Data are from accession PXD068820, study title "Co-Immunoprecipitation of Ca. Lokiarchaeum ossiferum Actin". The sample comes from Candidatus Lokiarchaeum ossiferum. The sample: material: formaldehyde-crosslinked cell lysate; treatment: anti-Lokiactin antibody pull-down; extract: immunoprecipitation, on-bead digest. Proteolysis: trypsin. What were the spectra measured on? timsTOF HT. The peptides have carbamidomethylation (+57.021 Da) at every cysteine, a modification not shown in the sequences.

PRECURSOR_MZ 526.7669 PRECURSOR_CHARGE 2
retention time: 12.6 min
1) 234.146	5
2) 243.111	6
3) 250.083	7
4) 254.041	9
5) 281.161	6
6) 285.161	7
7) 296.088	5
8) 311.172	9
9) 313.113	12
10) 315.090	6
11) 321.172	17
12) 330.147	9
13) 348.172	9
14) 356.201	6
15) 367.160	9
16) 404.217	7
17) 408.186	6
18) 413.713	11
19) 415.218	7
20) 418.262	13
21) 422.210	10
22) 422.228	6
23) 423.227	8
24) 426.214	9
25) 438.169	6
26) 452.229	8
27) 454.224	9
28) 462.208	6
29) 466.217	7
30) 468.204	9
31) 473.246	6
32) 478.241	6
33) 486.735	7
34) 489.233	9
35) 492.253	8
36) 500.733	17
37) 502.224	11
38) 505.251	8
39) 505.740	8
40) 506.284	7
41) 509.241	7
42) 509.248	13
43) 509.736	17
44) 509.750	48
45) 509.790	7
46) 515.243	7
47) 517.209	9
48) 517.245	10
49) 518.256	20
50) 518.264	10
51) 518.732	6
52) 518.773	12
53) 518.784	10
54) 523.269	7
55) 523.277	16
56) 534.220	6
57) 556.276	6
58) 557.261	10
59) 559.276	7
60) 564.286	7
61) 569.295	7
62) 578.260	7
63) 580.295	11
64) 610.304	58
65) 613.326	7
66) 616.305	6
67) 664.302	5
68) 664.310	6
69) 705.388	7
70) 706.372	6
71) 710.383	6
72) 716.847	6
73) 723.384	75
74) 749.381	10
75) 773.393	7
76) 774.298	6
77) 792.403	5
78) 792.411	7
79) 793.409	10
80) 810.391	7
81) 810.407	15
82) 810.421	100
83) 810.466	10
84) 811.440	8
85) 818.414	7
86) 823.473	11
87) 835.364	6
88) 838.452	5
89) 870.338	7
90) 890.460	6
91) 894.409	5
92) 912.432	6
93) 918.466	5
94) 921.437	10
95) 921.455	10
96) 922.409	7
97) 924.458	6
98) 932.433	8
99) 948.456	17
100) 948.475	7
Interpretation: NQSLSTTSSK
ID confidence: 0.99
Runners-up: nothing close
Mods: none; Elemental formula: C41H73N13O19; Backbone bonds with an ion: 7 of 9; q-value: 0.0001; Protein: Transcription regulator TrmB N-terminal domain-containing protein (NEF87_000855, A0ABY6HMF9); Residues: 646-655; Species: Candidatus Lokiarchaeum; Observed mass: 1051.519 Da; Residues whose order the peaks leave open: N1-Q2, S9-K10
Assignments: 810.421 y8; 723.384 y7; 610.304 y6; 518.256 parent-NH3++; 321.172 y3; 313.113 b3-NH3; 793.409 y8-NH3; 921.455 y9-NH3; 330.147 b3; 792.411 y8-H2O; 523.269 y5; 404.217 y4-H2O; 705.388 y7-H2O; 422.228 y4; 243.111 b2; 706.372 y7-NH3; 234.146 y2